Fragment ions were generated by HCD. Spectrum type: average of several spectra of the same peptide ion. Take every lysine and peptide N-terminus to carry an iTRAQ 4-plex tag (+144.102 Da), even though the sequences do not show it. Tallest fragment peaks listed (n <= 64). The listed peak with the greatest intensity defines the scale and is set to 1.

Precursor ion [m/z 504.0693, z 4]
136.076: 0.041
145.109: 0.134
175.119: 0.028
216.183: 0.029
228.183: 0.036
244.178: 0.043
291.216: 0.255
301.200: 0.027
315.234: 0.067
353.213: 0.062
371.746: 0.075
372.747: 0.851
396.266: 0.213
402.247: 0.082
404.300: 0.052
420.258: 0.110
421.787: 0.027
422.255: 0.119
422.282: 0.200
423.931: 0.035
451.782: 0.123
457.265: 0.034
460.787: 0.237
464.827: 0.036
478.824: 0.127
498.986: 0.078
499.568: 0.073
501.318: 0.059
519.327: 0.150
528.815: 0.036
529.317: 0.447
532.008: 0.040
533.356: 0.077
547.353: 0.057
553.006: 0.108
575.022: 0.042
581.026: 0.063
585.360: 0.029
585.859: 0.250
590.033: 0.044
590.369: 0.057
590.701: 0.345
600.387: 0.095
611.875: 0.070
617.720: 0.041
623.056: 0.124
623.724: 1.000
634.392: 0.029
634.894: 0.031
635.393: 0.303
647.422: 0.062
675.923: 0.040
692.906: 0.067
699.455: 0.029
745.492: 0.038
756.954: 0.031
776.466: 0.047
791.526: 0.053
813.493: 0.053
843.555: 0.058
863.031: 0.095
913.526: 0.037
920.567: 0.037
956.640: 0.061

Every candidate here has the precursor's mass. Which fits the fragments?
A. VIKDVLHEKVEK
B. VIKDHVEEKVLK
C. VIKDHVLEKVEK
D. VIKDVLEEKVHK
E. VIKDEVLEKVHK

Answer A: VIKDVLHEKVEK. b and y ions that find a matching peak: 27 for A, 11 for B, 20 for C, 17 for D and 11 for E.

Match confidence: high, 99%
What each peak is: 372.747 b4 2+ | 529.317 y6 2+ | 590.701 y11 3+ | 635.393 y8 2+ | 291.216 y1 | 585.859 y7 2+ | 460.787 y5 2+ | 396.266 y4 2+ | 422.282 b5 2+ | 519.327 y3 | 145.109 tag ion | 478.824 b6 2+ | 451.782 y5-H2O 2+ | 420.258 y2 | 553.006 y10 3+ | 600.387 int. IKDV | 402.247 y2-H2O | 498.986 b9 3+ | 499.568 parent-H2O 4+ | 611.875 b8 2+ | 315.234 b3 2+ | 692.906 y9 2+ | 353.213 y6 3+ | 956.640 b6 | 501.318 y3-H2O | 843.555 b5 | 547.353 b7 2+ | 791.526 y4 | 244.178 b1 | 575.022 b11 3+ | 532.008 b10 3+ | 920.567 y5 | 423.931 y8 3+ | 216.183 a1